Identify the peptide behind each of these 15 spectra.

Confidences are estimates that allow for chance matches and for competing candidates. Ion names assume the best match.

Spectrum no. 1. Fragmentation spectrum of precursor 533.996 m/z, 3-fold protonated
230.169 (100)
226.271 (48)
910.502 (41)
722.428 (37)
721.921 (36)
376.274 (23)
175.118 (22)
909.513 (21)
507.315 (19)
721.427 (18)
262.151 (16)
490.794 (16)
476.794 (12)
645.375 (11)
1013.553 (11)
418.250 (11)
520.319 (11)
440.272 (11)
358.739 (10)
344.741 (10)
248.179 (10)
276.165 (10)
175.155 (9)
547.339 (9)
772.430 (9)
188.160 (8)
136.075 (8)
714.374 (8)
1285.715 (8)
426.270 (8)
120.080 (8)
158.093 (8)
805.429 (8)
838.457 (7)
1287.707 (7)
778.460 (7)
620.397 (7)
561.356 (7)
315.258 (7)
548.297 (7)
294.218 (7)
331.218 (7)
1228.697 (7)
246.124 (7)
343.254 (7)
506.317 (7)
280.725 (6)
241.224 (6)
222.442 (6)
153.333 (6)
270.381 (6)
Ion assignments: immonium Y 136.075; whole tag 230.169; b1++ 294.218; b2++ 358.739; y1 376.274; b3++ 440.272; b4++ 490.794; y2 507.315; b5++ 547.339; y3 620.397; y6 1013.553
Peptide matches:
#1 [+229.1629]-K[+229.1629]EYTLMK[+229.1629] (secure, 99%)
Mods: a TMT 6/10/11-plex tag on the N-terminus, a TMT 6/10/11-plex tag on K1 and a TMT 6/10/11-plex tag on K7 | Protein match: Claudin domain-containing protein 1 (CLDND1, Q9NY35)

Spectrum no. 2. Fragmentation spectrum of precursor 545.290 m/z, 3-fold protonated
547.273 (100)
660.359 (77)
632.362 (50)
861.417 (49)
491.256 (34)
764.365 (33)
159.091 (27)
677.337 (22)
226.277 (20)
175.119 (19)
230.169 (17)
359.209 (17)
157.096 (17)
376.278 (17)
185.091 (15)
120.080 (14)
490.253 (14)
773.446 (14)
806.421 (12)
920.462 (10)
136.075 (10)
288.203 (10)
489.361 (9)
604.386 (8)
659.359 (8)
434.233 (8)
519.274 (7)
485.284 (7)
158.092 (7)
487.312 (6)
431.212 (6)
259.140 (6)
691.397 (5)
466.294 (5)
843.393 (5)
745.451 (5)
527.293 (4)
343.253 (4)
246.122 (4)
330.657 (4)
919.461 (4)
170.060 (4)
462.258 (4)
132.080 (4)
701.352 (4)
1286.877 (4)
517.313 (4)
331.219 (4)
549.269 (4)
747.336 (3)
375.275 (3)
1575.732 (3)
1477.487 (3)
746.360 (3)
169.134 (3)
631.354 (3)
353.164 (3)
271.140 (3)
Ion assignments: int PS-CO 157.096; y1-NH3 158.092; immonium W 159.091; y1 175.119; int PS 185.091; whole tag 230.169; y2-NH3 259.140; y6-NH3++ 330.657; a1 331.219; b1 359.209; y8++ 431.212; y4 434.233; a2 462.258; b2 490.253; y5 491.256; a3 519.274; b3 547.273; a4 632.362; b4 660.359; y6 677.337; y7-H2O 746.360; y7-NH3 747.336; y7 764.365; b5 773.446; y8 861.417
Peptide matches:
#1 [+229.1629]-EMGIIPSWGGTTR (secure, 99%)
Mods: a TMT 6/10/11-plex tag on the N-terminus | Protein match: Ethylmalonyl-CoA decarboxylase (ECHDC1, Q9NTX5)

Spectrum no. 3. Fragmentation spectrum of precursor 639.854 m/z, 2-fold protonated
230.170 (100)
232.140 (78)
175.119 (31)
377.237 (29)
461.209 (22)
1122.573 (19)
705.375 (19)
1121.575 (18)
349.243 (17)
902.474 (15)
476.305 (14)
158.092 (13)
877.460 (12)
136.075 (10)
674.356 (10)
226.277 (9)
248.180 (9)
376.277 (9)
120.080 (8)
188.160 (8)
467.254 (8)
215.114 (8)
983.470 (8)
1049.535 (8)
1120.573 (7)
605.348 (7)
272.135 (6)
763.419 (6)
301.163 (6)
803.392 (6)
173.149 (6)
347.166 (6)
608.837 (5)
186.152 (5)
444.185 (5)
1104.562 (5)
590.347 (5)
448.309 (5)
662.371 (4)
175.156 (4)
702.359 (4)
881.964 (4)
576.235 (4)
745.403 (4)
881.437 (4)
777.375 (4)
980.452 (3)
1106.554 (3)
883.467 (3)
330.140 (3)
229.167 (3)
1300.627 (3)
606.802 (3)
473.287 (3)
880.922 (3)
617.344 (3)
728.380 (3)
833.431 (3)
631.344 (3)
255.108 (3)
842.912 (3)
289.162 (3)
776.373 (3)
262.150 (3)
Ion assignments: immonium F 120.080; y1-NH3 158.092; y1 175.119; whole tag 230.170; y2-NH3 272.135; y2 289.162; a1 349.243; b1 377.237; a2 448.309; b2 476.305; b3 605.348; y5 617.344; parent-NH3++ 631.344; b4 662.371; y6 674.356; b5-H2O 745.403; b5 763.419; y7 803.392; b6 877.460; y8 902.474
Peptide matches:
#1 [+229.1629]-FVEGTNINR (secure, 99%)
Mods: a TMT 6/10/11-plex tag on the N-terminus | Protein match: Kinesin-like protein KIF18A (KIF18A, Q8NI77)

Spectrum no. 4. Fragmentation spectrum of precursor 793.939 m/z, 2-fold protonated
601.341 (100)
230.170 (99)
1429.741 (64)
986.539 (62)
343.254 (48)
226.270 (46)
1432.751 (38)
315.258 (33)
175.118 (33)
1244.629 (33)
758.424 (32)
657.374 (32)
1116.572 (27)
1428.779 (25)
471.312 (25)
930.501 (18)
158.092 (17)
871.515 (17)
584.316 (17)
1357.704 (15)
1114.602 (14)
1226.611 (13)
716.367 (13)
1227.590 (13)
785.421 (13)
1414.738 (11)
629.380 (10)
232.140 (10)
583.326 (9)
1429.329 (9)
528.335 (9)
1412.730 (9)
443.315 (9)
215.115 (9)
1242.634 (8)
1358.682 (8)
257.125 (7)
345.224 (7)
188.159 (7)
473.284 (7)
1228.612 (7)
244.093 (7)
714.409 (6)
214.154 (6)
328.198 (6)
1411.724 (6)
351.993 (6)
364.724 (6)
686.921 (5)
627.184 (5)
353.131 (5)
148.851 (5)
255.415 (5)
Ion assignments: y1-NH3 158.092; y1 175.118; y2-NH3 215.115; whole tag 230.170; y2 232.140; int DQ 244.093; int QQ 257.125; a1 315.258; y3-NH3 328.198; b1 343.254; y3 345.224; a2 443.315; b2 471.312; y4 473.284; b3 528.335; y5-NH3 584.316; y5 601.341; a4 629.380; b4 657.374; y6 716.367; b5 758.424; parent-NH3++ 785.421; b6 871.515; y8 930.501; b7 986.539; b8 1114.602; y10 1116.572; y11-H2O 1226.611; y11-NH3 1227.590; y11 1244.629
Peptide matches:
#1 [+229.1629]-LQGETLDQQLGR (secure, 99%)
Mods: a TMT 6/10/11-plex tag on the N-terminus | Protein match: NPC intracellular cholesterol transporter 1 (NPC1, O15118)

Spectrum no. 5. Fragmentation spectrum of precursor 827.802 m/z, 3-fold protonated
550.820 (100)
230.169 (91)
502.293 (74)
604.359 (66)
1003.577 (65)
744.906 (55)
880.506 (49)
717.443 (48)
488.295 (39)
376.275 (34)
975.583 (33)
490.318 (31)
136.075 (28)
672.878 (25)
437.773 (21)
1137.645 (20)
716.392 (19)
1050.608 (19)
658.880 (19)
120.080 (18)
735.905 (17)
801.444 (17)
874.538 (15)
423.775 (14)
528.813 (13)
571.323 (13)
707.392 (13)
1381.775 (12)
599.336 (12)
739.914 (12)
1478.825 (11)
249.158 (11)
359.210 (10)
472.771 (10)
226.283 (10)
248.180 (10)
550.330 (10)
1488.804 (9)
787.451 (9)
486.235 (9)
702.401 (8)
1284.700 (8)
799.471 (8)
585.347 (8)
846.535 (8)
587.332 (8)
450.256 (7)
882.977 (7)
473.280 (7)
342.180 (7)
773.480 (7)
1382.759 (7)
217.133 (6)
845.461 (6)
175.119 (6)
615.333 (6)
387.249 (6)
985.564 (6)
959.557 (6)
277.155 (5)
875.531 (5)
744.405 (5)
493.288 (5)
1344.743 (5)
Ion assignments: immonium F 120.080; immonium Y 136.075; whole tag 230.169; int IY-CO 249.158; int IY 277.155; int PPF 342.180; b1 359.210; y1 376.275; b3++ 387.249; b4++ 437.773; int PPFSG 486.235; y2 490.318; b5-H2O++ 493.288; b5++ 502.293; b6++ 550.820; y3-NH3 587.332; b7++ 599.336; y3 604.359; b8++ 672.878; b9-H2O++ 707.392; b9++ 716.392; y4 717.443; b10-H2O++ 735.905; y11++ 739.914; b10++ 744.906; b3 773.480; b11++ 801.444; b4 874.538; y5 880.506; b12++ 882.977; a5 975.583; b5-H2O 985.564; b5 1003.577; y7 1050.608; y8 1137.645; y9 1284.700; b8 1344.743; y10 1381.775; y11 1478.825; b10 1488.804
Peptide matches:
#1 [+229.1629]-EK[+229.1629]GTEPPFSGIYLNNK[+229.1629] (secure, 99%)
Mods: a TMT 6/10/11-plex tag on the N-terminus, a TMT 6/10/11-plex tag on K2 and a TMT 6/10/11-plex tag on K16 | Protein match: Methionine-R-sulfoxide reductase B2, mitochondrial (MSRB2, Q9Y3D2)

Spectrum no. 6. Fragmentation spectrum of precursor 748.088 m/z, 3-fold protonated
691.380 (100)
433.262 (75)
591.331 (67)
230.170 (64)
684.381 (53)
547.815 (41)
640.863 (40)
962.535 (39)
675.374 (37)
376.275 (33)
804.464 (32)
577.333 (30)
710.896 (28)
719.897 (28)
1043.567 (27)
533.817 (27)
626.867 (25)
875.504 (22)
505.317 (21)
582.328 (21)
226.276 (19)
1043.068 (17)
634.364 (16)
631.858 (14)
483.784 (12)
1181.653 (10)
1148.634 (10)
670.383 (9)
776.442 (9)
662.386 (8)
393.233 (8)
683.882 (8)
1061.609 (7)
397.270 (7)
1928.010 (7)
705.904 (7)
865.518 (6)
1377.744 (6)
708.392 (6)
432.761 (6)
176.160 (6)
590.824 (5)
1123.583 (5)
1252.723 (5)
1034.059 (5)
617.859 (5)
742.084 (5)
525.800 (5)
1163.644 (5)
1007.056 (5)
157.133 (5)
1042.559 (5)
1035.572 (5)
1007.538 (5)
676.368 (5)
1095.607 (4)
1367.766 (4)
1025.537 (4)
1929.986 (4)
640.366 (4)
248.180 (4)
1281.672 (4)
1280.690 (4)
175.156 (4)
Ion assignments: whole tag 230.170; y1 376.275; b1 393.233; b3++ 433.262; b4++ 483.784; y2 505.317; b5++ 547.815; b6-H2O++ 582.328; b6++ 591.331; b7-H2O++ 631.858; y3 634.364; b7++ 640.863; b8-H2O++ 675.374; b8++ 684.381; y4 691.380; b9-H2O++ 710.896; b9++ 719.897; parent-H2O+++ 742.084; b10++ 776.442; y5 804.464; b3 865.518; y6 875.504; y7 962.535; y8 1061.609; y9 1148.634; b6-H2O 1163.644; b6 1181.653; b8 1367.766; y11 1377.744
Peptide matches:
#1 [+229.1629]-YK[+229.1629]DTQSVSAIGEEK[+229.1629] (secure, 99%)
Mods: a TMT 6/10/11-plex tag on the N-terminus, a TMT 6/10/11-plex tag on K2 and a TMT 6/10/11-plex tag on K14 | Protein match: RNA-binding protein 28 (RBM28, Q9NW13)

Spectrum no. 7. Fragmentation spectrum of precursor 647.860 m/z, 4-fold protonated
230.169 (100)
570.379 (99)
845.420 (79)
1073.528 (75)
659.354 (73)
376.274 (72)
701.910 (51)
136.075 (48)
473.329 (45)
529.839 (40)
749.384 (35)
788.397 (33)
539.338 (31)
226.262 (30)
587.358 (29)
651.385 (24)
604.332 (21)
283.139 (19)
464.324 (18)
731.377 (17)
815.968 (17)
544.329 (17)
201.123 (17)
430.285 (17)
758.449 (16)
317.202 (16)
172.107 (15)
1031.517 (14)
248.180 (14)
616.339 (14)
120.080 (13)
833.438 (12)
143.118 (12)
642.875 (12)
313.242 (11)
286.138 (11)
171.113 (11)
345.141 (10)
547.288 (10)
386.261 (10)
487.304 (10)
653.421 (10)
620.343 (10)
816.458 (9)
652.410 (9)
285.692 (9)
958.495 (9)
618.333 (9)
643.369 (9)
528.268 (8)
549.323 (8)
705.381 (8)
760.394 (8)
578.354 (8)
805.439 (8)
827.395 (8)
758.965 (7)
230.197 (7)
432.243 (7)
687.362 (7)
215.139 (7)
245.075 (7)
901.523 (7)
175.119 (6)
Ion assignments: int LG-CO 143.118; int LG 171.113; int IT 215.139; whole tag 230.169; int DE 245.075; y3++ 285.692; int GLD 286.138; b1 317.202; int TQD 345.141; y1 376.274; b2 430.285; y4++ 464.324; y2 473.329; b3 487.304; y5++ 529.839; b4 544.329; y3 570.379; y6-H2O++ 578.354; y6++ 587.358; int DMK[+229.1629] 604.332; y7-NH3++ 642.875; y7++ 651.385; b5 659.354; y8++ 701.910; y9++ 758.449; b6 788.397; y10++ 815.968; b7-H2O 827.395; b7 845.420; b8 958.495; b9 1073.528
Peptide matches:
#1 [+229.1629]-SLGGDEGLDITQDMK[+229.1629]PPK[+229.1629] (secure, 99%)
Mods: a TMT 6/10/11-plex tag on the N-terminus, a TMT 6/10/11-plex tag on K15 and a TMT 6/10/11-plex tag on K18 | Protein match: DNA replication complex GINS protein PSF1 (GINS1, Q14691)

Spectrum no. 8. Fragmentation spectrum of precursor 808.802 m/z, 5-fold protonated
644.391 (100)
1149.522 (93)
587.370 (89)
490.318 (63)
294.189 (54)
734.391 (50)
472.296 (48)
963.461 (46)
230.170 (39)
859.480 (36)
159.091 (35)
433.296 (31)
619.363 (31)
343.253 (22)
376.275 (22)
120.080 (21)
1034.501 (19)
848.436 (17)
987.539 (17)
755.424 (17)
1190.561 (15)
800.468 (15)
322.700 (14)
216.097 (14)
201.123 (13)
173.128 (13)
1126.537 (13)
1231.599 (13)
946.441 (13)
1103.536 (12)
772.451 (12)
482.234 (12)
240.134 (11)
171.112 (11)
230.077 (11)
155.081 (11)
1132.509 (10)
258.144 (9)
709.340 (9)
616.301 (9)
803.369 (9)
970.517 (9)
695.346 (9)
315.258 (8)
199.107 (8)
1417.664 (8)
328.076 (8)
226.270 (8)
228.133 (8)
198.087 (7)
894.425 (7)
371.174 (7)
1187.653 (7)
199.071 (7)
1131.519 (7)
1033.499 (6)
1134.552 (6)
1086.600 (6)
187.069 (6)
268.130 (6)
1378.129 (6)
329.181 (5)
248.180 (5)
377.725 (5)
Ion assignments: immonium F 120.080; int GP 155.081; immonium W 159.091; int PT-CO 171.112; int VT-CO 173.128; int DA 187.069; int QS-H2O 198.087; int PT 199.107; int VT 201.123; int QS 216.097; int VQ 228.133; int DN 230.077; whole tag 230.170; int GVT-H2O 240.134; int GVT 258.144; y4++ 294.189; a1 315.258; y5++ 322.700; int TVQ 329.181; b1 343.253; y1 376.275; y2 433.296; b2 472.296; y3 490.318; y4 587.370; b3 619.363; y5 644.391; b4 734.391; y6-NH3 755.424; y6 772.451; b5 848.436; y7 859.480; b6-NH3 946.441; b6 963.461; y8-NH3 970.517; y8 987.539; b7 1034.501; y9 1086.600; b16++ 1126.537; b8-H2O 1131.519; b8 1149.522; y10 1187.653; b17++ 1190.561
Peptide matches:
#1 [+229.1629]-IEFDNDADPTSESK[+229.1629]EDQWMGVTVQSQGPGGK[+229.1629] (secure, 99%)
Mods: a TMT 6/10/11-plex tag on the N-terminus, a TMT 6/10/11-plex tag on K14 and a TMT 6/10/11-plex tag on K31 | Protein match: Integrin alpha-6 (ITGA6, P23229)

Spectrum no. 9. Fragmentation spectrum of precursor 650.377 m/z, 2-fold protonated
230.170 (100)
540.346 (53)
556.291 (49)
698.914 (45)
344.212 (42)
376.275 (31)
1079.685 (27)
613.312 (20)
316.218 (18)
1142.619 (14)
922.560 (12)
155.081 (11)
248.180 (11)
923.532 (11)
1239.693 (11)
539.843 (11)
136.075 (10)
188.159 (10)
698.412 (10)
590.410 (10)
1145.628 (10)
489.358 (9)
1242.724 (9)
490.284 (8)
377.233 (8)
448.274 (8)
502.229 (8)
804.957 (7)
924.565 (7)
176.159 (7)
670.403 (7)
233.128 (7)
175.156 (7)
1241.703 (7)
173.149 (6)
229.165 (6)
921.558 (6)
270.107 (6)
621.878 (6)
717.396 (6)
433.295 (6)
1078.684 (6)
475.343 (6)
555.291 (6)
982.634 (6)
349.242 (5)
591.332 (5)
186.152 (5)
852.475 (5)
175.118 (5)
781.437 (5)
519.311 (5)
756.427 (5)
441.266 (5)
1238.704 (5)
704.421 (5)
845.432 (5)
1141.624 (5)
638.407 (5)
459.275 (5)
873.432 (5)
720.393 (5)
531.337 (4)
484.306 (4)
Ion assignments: whole tag 230.170; a1 349.242; y1 376.275; y2 433.295; b2 448.274; b3 519.311; b5 720.393; y5 781.437; y6 852.475
Peptide matches:
#1 [+229.1629]-FAASNFGK[+229.1629] (probable, 90%)
Mods: a TMT 6/10/11-plex tag on the N-terminus and a TMT 6/10/11-plex tag on K8

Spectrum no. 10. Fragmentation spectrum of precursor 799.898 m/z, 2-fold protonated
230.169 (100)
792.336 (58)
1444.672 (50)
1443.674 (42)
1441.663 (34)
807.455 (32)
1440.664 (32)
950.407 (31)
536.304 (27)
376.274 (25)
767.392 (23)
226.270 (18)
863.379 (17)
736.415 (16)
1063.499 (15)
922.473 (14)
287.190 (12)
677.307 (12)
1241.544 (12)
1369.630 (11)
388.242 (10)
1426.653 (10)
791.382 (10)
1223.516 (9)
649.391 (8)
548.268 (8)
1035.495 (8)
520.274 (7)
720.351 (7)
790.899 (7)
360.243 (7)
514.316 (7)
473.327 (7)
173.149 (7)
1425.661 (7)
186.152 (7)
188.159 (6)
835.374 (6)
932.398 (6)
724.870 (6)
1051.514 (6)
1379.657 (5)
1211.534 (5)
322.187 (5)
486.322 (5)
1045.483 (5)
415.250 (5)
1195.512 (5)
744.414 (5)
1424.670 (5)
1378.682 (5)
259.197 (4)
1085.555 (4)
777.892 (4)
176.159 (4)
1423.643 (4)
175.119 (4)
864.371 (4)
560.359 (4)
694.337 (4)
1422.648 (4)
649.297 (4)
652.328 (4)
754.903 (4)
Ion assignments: whole tag 230.169; a1 259.197; b1 287.190; a2 360.243; y1 376.274; b2 388.242; a3 520.274; y2 536.304; b3 548.268; y3 649.391; b4 677.307; y4 736.415; parent-H2O++ 790.899; parent-NH3++ 791.382; b5 792.336; y5 807.455; a6 835.374; b6 863.379; y6 922.473; b7-H2O 932.398; b7 950.407; a8 1035.495; b8-H2O 1045.483; y7 1051.514; b8 1063.499; b9 1223.516
Peptide matches:
#1 [+229.1629]-GTC[+57.0215]EDASLC[+57.0215]K[+229.1629] (secure, 99%)
Mods: a TMT 6/10/11-plex tag on the N-terminus, carbamidomethylation on C3, carbamidomethylation on C9 and a TMT 6/10/11-plex tag on K10 | Protein match: Leucine carboxyl methyltransferase 1 (LCMT1, Q9UIC8)

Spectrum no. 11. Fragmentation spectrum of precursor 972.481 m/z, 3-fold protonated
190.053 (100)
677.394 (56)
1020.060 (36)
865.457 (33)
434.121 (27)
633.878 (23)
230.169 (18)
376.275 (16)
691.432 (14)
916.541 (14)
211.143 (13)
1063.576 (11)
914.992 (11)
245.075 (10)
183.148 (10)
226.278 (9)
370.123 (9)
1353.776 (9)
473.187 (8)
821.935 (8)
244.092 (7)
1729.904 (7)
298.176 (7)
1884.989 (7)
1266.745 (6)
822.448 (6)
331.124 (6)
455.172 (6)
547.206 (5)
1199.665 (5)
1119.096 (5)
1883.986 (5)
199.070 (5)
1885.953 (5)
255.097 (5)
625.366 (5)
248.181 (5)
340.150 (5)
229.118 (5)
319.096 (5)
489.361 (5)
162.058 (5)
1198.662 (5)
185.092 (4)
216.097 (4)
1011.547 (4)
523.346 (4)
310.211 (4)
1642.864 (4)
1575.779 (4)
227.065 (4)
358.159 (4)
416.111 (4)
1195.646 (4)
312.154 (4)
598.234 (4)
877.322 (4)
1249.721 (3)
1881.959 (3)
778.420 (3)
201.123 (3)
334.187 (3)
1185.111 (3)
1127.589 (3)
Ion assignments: a1 162.058; int PL-CO 183.148; int SP 185.092; b1 190.053; int DL-CO 201.123; int PL 211.143; int QS 216.097; int ED-H2O 227.065; int DL 229.118; whole tag 230.169; int DQ 244.092; int ED 245.075; b2-CH4SO 255.097; int SPL 298.176; int PLV 310.211; b2 319.096; int DQS 331.124; int EDL-H2O 340.150; int EDL 358.159; b3-CH4SO 370.123; y1 376.275; b3-H2O 416.111; b3 434.121; int EDLD 473.187; y2 523.346; b4 547.206; b5-CH4SO 598.234; y9-NH3++ 625.366; y9++ 633.878; y10++ 677.394; y4 691.432; y12++ 778.420; y13++ 821.935; y14++ 865.457; b7 877.322; y15++ 914.992; y6 916.541; y17-NH3++ 1011.547; y17++ 1020.060; y18++ 1063.576; y19-NH3++ 1119.096; y19++ 1127.589; y20++ 1185.111; y9-NH3 1249.721; y9 1266.745; y10 1353.776; y13 1642.864; y14 1729.904
Peptide matches:
#1 [+42.0106]-M[+15.9949]EDLDQSPLVSSSDSPPRPQPAFK[+229.1629] (secure, 99%)
Mods: acetylation on the N-terminus, oxidation on M1 and a TMT 6/10/11-plex tag on K24 | Protein match: Reticulon-4 (RTN4, Q9NQC3)

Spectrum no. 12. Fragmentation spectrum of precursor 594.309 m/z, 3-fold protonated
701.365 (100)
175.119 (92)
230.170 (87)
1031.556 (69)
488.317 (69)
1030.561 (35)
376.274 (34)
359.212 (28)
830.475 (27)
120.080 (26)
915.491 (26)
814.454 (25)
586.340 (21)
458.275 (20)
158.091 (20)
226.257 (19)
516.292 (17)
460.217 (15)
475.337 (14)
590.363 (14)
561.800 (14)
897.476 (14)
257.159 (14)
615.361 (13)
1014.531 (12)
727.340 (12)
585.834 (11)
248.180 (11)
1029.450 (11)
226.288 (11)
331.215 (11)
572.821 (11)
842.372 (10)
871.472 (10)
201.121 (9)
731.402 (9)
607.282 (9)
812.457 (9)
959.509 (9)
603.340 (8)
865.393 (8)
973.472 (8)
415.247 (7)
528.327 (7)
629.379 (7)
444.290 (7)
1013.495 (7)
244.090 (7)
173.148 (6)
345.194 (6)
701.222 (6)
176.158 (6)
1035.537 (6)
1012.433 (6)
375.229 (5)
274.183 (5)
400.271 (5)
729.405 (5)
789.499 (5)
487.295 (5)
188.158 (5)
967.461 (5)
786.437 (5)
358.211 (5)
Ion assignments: whole tag 230.170; y1 376.274; b2 415.247; y2 475.337; b3 516.292; y3 590.363; b4 615.361; b5 729.405; b7 973.472
Peptide matches:
#1 [+229.1629]-GQTVNEDSMDVK[+229.1629] (probable, 90%)
Mods: a TMT 6/10/11-plex tag on the N-terminus and a TMT 6/10/11-plex tag on K12 | Protein match: Sex comb on midleg-like protein 2 (SCML2, Q9UQR0)

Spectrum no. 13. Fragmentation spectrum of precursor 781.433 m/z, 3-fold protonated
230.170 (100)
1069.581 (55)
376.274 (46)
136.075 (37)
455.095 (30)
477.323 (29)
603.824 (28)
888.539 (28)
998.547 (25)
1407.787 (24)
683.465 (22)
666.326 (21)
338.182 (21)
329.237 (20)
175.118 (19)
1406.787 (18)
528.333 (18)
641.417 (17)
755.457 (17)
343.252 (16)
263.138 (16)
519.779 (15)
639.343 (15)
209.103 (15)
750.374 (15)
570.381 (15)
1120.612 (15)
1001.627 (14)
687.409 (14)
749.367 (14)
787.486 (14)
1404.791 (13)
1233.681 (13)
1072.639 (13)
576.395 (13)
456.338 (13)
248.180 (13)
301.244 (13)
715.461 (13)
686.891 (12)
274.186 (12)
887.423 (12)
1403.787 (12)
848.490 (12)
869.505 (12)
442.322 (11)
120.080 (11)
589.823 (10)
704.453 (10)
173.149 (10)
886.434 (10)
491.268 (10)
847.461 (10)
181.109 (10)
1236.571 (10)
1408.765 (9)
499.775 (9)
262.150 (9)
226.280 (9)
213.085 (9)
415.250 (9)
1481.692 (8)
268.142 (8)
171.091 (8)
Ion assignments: whole tag 230.170; y1 376.274; b2 415.250; y2 477.323; b3 528.333; y3 576.395; b9++ 603.824; b10++ 639.343; b4 641.417; y4 704.453; b5 755.457; y5-CH4SO 787.486; b6 869.505; y6-CH4SO 888.539; b7 998.547; b8 1069.581
Peptide matches:
#1 [+229.1629]-ANLLNNEAHAITM[+15.9949]QVTK[+229.1629] (secure, 99%)
Mods: a TMT 6/10/11-plex tag on the N-terminus, oxidation on M13 and a TMT 6/10/11-plex tag on K17 | Protein match: ATP-dependent DNA helicase Q1 (RECQL, P46063)

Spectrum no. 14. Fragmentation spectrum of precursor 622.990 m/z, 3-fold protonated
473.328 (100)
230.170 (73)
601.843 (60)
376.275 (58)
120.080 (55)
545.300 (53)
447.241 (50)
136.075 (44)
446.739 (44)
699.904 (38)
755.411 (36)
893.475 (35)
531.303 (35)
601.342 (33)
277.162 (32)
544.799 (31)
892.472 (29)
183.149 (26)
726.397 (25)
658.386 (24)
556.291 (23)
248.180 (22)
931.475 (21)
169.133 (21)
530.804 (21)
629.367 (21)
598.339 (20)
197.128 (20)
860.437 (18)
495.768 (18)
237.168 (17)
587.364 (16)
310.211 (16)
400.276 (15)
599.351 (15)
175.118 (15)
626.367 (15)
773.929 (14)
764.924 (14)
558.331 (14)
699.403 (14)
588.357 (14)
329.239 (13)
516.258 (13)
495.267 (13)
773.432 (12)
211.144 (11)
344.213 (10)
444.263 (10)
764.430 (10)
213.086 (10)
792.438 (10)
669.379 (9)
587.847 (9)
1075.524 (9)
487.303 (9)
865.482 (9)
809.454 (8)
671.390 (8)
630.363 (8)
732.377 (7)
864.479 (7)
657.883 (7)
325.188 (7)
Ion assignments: immonium F 120.080; immonium Y 136.075; y1 175.118; whole tag 230.170; b1 344.213; y4 487.303; b3 556.291; y5 558.331; y6 629.367; b4 669.379; b5 726.397; y7 792.438; b8 1075.524
Peptide matches:
#1 [+229.1629]-NPDLGFSDYAAAQLR (secure, 99%)
Mods: a TMT 6/10/11-plex tag on the N-terminus | Protein match: Pre-mRNA-splicing factor SYF2 (SYF2, O95926)

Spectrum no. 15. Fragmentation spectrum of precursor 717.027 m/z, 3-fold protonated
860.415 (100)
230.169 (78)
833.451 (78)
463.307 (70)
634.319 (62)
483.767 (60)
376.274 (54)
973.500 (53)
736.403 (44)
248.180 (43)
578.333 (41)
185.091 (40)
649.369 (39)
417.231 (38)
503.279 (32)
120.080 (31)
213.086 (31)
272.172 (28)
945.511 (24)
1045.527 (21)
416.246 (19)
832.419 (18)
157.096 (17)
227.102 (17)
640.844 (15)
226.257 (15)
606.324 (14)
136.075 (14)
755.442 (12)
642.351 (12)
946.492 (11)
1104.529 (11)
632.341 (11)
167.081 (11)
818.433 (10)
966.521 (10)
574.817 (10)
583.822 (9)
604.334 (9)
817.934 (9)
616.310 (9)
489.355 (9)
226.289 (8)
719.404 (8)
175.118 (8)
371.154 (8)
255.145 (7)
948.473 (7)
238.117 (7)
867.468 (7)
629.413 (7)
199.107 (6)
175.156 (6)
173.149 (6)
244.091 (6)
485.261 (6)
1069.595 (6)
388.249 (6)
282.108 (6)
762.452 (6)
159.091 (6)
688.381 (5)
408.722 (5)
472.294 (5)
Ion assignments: int PS-CO 157.096; immonium W 159.091; int PS-H2O 167.081; int PS 185.091; int PE-CO 199.107; int PD 213.086; int PE 227.102; whole tag 230.169; int DPSA 371.154; y1 376.274; a1 388.249; y6-NH3++ 408.722; b1 416.246; y6++ 417.231; y2 463.307; b2 503.279; y3 578.333; a3 606.324; b3-H2O 616.310; y4-NH3 632.341; b3 634.319; y4 649.369; y5 736.403; a5 832.419; y6 833.451; b5 860.415; y7 948.473; b6 973.500; y8 1045.527; b7 1104.529
Peptide matches:
#1 [+229.1629]-WSMPELMPDPSADSK[+229.1629] (secure, 99%)
Mods: a TMT 6/10/11-plex tag on the N-terminus and a TMT 6/10/11-plex tag on K15 | Protein match: Chromodomain-helicase-DNA-binding protein 3 (CHD3, Q12873)

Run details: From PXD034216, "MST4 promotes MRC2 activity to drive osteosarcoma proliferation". This one is from Homo sapiens. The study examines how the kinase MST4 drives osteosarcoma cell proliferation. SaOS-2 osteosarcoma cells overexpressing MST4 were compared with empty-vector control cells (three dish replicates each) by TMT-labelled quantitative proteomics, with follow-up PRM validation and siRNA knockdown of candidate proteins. Protease for the digest: trypsin. Instrument: Orbitrap Fusion; fragmentation: HCD.